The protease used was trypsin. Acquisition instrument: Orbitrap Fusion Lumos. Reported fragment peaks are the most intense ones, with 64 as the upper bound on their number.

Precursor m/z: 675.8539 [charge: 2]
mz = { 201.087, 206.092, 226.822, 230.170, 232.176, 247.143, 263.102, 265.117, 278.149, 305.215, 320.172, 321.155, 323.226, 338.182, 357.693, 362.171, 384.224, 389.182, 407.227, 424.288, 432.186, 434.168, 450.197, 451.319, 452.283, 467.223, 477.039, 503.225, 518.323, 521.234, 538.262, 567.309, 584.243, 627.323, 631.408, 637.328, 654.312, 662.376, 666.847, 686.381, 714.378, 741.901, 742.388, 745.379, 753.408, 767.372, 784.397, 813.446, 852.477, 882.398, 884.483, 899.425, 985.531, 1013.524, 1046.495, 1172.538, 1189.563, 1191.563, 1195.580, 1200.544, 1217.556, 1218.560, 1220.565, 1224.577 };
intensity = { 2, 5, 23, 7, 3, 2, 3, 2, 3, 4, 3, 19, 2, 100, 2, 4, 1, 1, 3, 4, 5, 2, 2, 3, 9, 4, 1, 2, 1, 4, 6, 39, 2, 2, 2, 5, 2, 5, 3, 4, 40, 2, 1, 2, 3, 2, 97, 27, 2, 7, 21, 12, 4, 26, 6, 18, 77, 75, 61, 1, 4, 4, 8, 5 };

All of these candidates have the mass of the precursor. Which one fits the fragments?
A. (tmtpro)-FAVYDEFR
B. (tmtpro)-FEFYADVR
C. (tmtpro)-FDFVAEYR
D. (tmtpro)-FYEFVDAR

Option: C; peptide: (tmtpro)-FDFVAEYR. Number of matched b and y ions: 2 for A, 2 for B, 12 for C and 2 for D.

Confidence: 0.99
Marked peaks:
338.182  y2
467.223  y3
538.262  y4
637.328  y5
784.397  y6
899.425  y7
452.283  b1
567.309  b2
714.378  b3
813.446  b4
884.483  b5
1013.524  b6
320.172  y2-H2O
321.155  y2-NH3
450.197  y3-NH3
521.234  y4-NH3
767.372  y6-NH3
882.398  y7-NH3
424.288  a1
686.381  a3
985.531  a6
666.847  precursor-H2O++
201.087  internal AE
247.143  internal FV
263.102  internal DF
362.171  internal DFV
305.215  intact tag